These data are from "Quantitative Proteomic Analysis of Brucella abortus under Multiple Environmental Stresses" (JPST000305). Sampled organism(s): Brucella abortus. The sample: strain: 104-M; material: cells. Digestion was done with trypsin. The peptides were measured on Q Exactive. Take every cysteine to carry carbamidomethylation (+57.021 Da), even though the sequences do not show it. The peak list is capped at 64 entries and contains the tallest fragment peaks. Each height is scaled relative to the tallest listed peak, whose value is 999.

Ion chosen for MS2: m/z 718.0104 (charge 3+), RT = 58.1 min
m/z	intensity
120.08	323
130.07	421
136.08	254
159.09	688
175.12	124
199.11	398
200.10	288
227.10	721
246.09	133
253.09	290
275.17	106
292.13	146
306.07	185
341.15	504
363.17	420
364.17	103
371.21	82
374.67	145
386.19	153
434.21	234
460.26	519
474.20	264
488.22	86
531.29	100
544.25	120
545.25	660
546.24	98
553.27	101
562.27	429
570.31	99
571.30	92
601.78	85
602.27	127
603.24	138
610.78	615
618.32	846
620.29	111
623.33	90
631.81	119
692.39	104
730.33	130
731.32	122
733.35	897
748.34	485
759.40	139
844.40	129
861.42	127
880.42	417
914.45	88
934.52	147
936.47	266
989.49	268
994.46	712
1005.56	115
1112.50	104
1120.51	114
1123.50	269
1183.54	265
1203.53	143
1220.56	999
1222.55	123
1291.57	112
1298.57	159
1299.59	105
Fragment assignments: 1220.56 y11; 733.35 y7; 618.32 y6; 227.10 int. PE; 994.46 y9; 159.09 W immonium; 610.78 y11++; 460.26 y4; 341.15 int. PEN; 748.34 b6; 562.27 b5; 363.17 b3; 880.42 y8; 199.11 int. PE-CO; 120.08 F immonium; 200.10 b2; 1123.50 y10; 474.20 b4-NH3; 136.08 Y immonium; 434.21 int. AYQA; 386.19 int. QAW; 292.13 int. YQ; 1203.53 y11-NH3; 603.24 int. PENFD; 730.33 b6-H2O; 844.40 b7-NH3; 602.27 y11-NH3++; 731.32 b6-NH3; 544.25 b5-H2O; 275.17 y2; 531.29 y5; 914.45 b8-H2O; 488.22 int. PENF; 601.78 y11-H2O++; 371.21 int. AWL
Leading candidate: QAYQAWLAPENFDSAGQQK
Reliability: 99%
Runners-up: none
Molecular formula: C96H138N26O31
Calculated mass: 2151.0021 Da
Cleavages seen: 13 of 18
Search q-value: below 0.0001
From protein: Acetyltransferase, GNAT family (BruAb2_0091, Q579Z2)
Protein positions: 197-215
Organism: Brucella abortus
Observed mass: 2151.009 Da
Order not fixed by the main ion series: Q1-A2, Q4-A5, L7-A8, G16-Q17, Q18-K19